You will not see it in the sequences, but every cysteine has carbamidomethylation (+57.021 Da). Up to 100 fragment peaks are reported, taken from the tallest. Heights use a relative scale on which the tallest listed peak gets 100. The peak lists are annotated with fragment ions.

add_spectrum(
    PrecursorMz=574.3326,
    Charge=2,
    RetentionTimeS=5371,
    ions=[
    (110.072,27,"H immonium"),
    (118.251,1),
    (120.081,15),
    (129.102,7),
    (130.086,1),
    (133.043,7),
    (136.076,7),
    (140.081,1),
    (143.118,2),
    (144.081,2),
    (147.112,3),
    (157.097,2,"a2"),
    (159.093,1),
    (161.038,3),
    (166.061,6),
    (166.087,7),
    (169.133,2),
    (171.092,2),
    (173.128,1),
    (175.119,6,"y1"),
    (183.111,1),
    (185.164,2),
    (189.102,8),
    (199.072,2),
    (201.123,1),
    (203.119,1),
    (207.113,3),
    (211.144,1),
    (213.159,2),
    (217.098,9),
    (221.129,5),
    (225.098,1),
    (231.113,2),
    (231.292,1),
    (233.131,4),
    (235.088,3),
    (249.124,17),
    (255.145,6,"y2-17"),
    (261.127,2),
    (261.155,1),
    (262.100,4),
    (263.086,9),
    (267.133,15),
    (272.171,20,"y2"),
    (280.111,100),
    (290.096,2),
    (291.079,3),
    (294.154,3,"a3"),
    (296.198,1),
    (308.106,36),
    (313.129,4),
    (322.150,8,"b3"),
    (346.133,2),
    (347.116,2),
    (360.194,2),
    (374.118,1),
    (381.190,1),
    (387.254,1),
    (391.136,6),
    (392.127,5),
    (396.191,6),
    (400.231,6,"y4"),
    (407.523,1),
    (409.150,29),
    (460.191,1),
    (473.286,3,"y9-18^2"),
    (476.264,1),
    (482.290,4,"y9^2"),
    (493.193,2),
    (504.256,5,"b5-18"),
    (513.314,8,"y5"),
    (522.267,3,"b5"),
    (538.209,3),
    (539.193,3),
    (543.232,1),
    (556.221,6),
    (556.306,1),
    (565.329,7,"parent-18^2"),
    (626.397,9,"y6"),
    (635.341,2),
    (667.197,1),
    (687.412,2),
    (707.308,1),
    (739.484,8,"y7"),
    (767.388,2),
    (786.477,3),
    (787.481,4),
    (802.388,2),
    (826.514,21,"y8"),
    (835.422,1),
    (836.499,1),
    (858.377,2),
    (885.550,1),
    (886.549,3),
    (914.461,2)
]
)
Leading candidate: [Formyl]-GVHSLILGAPR
How sure: more likely than not
Precursor neutral mass: 1146.651 Da

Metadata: Taxon: Mus musculus. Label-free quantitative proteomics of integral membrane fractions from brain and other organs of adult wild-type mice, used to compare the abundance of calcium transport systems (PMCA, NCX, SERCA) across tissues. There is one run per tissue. Recorded for this sample: genotype: wild type; material: spleen; extract: integral membrane fraction (carbonate-extracted); time: adult. Cleaved with trypsin.